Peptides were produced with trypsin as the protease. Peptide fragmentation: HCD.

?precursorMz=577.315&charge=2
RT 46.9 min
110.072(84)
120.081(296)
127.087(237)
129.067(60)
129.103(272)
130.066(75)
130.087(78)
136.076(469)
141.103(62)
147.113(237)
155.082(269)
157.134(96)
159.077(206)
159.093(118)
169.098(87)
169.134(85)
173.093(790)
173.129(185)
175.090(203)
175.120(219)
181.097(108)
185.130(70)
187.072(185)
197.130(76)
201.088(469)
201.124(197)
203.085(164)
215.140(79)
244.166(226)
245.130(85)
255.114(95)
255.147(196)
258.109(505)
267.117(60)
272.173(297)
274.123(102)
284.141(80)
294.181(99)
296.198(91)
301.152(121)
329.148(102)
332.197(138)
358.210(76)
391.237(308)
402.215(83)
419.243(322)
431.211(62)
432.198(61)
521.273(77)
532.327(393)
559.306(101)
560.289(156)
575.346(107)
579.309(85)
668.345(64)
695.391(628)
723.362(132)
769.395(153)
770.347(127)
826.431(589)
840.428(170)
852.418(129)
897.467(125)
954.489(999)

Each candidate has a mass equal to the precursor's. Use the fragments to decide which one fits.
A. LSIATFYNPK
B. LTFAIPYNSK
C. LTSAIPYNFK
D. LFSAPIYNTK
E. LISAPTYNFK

Option A.

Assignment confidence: confident
Marked peaks: 120.081 (immonium F) | 129.103 (y1-H2O) | 130.087 (y1-NH3) | 136.076 (immonium Y) | 147.113 (y1) | 173.129 (a2) | 201.124 (b2) | 244.166 (y2) | 296.198 (b3-H2O) | 358.210 (y3) | 521.273 (y4) | 668.345 (y5) | 769.395 (y6) | 840.428 (y7)
Likely co-fragmented peptide: AEGAMYLFPR/2 at m/z 577.79, with 175.120 (y1) | 201.088 (b2) | 258.109 (b3) | 272.173 (y2) | 329.148 (b4) | 419.243 (y3) | 532.327 (y4) | 695.391 (y5) | 826.431 (y6) | 897.467 (y7) | 954.489 (y8)